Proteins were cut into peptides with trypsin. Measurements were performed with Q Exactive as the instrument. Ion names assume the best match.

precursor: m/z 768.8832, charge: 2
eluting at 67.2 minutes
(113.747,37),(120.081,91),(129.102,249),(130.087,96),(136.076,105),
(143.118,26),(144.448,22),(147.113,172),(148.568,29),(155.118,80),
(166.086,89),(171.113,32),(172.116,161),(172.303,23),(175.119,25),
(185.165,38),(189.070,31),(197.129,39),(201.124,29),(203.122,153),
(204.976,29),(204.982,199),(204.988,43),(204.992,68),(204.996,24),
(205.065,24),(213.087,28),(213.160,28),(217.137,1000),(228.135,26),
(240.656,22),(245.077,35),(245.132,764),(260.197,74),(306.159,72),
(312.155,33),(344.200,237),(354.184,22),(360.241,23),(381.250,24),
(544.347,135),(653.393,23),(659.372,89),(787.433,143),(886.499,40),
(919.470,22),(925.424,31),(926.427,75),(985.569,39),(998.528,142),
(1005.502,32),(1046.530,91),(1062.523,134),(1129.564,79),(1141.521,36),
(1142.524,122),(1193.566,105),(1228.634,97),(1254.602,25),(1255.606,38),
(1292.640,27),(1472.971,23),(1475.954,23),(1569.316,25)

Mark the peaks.
y1 at 147.113, y2 at 260.197, y5 at 544.347, y6 at 659.372, y9 at 1005.502, y10 at 1062.523, y11 at 1193.566, y12 at 1292.640, b2 at 245.132, b3 at 344.200, y1-H2O at 129.102, y1-NH3 at 130.087, a2 at 217.137, IV-CO internal at 185.165, MG internal at 189.070, IV internal at 213.160, NL internal at 228.135

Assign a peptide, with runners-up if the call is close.
MIVMGSQMDGNLLK
Estimated probability: 99%
Next best: none in contention

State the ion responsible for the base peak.
The peak at m/z 217.137 belongs to a2, i.e. the first 2 residues (MI), charge 1+, minus CO.